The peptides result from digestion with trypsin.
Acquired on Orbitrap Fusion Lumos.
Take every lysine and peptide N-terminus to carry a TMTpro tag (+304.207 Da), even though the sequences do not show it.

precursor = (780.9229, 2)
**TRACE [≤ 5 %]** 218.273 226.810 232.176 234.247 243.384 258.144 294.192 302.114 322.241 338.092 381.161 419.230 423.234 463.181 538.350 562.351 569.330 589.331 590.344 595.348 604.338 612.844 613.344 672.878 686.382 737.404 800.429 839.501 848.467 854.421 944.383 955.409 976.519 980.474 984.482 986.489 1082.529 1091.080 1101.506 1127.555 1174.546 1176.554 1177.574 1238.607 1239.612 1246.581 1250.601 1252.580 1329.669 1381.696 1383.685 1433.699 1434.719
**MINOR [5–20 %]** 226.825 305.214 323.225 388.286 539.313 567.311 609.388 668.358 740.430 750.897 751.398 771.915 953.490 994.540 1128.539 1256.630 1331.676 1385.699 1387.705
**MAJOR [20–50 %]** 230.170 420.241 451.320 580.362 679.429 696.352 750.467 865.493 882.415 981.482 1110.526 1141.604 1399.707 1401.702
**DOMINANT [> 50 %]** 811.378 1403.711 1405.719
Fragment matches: y1 451.320 | y2 580.362 | y3 679.429 | y4 750.467 | y5 865.493 | y6 994.540 | y7 1141.604 | b1 420.241 | b2 567.311 | b3 696.352 | b4 811.378 | b5 882.415 | b6 981.482 | b7 1110.526 | y2-H2O 562.351 | y5-NH3 848.467 | y6-H2O 976.519 | a2 539.313 | a3 668.358 | a5 854.421 | a6 953.490 | a7 1082.529 | precursor-H2O++ 771.915 | int(FEDA) 463.181 | cleaved tag 305.214
Possible sequences:
  DFEDAVEK | 99%
Mods: only the fixed ones | Calculated monoisotopic mass: 1559.8328 Da | Precursor mass error: -1.0 ppm | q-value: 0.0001 | Precursor neutral mass: 1559.831 Da | Order taken from the database: none